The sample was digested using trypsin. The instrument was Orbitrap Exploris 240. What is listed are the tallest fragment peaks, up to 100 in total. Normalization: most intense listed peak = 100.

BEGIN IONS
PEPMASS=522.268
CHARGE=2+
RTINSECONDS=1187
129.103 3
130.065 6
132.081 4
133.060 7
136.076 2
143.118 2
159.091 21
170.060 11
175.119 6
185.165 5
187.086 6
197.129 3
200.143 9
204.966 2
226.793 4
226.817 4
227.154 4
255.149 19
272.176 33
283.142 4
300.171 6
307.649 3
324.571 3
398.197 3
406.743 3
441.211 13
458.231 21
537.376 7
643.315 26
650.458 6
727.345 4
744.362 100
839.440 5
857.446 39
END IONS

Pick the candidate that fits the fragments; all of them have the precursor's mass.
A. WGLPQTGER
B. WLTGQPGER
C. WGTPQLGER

B, that is, WLTGQPGER.

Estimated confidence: confident, 99%
Assignments: immonium W (159.09), y1 (175.12), a2 (272.18), int. GQP (283.14), b2 (300.17), y4-17 (441.21), y6 (643.32), y7-17 (727.35), y7 (744.36), y8-18 (839.44), y8 (857.45)